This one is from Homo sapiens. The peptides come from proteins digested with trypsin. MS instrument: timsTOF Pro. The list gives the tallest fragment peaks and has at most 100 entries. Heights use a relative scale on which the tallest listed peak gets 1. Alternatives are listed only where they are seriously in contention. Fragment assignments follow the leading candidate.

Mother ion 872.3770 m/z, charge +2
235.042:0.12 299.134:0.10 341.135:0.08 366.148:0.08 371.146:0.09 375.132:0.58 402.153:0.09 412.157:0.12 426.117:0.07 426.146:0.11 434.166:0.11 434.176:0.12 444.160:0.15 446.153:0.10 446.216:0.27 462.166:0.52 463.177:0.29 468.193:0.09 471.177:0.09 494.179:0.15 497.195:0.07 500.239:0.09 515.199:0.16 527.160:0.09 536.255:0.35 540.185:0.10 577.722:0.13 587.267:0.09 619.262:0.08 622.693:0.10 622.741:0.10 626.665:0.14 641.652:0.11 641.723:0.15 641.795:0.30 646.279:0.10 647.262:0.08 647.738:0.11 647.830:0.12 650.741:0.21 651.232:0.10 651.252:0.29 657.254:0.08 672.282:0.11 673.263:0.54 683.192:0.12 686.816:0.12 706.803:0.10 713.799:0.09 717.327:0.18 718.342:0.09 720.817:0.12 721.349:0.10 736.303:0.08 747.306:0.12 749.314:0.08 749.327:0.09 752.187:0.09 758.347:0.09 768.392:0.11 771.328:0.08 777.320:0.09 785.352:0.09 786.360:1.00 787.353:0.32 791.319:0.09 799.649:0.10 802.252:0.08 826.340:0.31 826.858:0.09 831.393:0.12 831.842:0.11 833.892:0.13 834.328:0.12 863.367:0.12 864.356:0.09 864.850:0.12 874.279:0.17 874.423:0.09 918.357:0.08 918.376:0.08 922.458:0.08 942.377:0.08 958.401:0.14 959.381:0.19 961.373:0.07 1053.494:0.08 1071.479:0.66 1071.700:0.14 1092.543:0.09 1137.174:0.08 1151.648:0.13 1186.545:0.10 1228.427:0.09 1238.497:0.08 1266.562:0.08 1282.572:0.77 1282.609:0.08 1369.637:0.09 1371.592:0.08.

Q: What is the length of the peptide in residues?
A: It contains 15 residues.

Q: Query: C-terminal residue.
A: R, arginine.

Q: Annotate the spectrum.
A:
ion	m/z
y3+ +C(pam)PR	446.216
y6+ +PQD	786.360
y9+ +PTS	1071.479
y9++	536.255
y11+ +PN	1282.572
y11++	641.795
y12+ +S	1369.637
y13++ +A	720.817
y14++ +E	785.352
b3+ +C(pam)EA	375.132
b4+ +S	462.166
b6+ +PN	673.263
b9+ +PTS	958.401
y5-NH3+	672.282
y9-H2O+	1053.494
b4-H2O+	444.160
precursor-H2O++	863.367
int SPN	299.134

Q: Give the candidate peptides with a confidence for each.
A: C(pam)EASPNPTSPQDC(pam)PR (99%)

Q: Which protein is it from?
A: Plexin-D1 (PLXND1, Q9Y4D7), residues 740 to 754.

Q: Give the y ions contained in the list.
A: y3, y6, y9, y11, y12, y13 and y14.

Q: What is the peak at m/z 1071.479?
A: Ion y9+ is the peak at m/z 1071.479: the last 9 residues (PTSPQDCPR), charge 1+.